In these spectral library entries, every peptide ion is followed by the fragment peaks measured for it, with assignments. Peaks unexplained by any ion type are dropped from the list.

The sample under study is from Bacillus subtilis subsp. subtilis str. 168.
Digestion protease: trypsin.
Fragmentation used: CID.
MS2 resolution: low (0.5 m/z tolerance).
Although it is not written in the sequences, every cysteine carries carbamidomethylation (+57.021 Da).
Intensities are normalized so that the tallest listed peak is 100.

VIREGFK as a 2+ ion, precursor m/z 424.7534
129.12	11	y(1)-18
147.06	11	y(1)
185.18	11	a(2)
294.26	5	y(2)
351.18	27	y(3)
369.35	12	b(3)
375.34	19	y(6)(2+)
415.58	63	precursor-18(2+)
481.35	3	b(4)-17
498.35	30	b(4)
499.26	6	b(4)+i
555.41	10	b(5)
618.40	9	y(5)-18
636.43	33	y(5)
637.48	7	y(5)+i
702.41	100	b(6)
703.45	25	b(6)+i
731.52	4	y(6)-18
749.48	10	y(6)
Probability: 99%

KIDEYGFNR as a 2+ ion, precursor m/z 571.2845
242.21	4	b(2)
339.22	5	b(3)-18
357.22	10	b(3)
436.28	4	y(3)
469.29	6	b(4)-17
486.16	10	b(4)
493.24	32	y(4)
494.28	5	y(4)+i
562.66	92	precursor-18(2+)
649.41	7	b(5)
656.35	38	y(5)
657.39	13	y(5)+i
689.38	5	b(6)-17
706.47	5	b(6)
785.42	44	y(6)
786.44	14	y(6)+i
900.46	100	y(7)
901.47	42	y(7)+i
1013.58	60	y(8)
1014.64	25	y(8)+i
Probability: 99%

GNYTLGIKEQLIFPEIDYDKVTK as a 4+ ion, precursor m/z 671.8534
436.21	4	b(4)
604.52	12	y(10)(2+)
656.17	21	y(16)(3+)
693.77	12	y(17)(3+)
712.94	100	y(18)(3+)
734.76	21	y(12)(2+)
750.73	60	y(19)(3+)
784.42	75	y(20)(3+)
791.21	14	y(13)(2+)
838.77	50	y(21)(3+)
Probability: 99%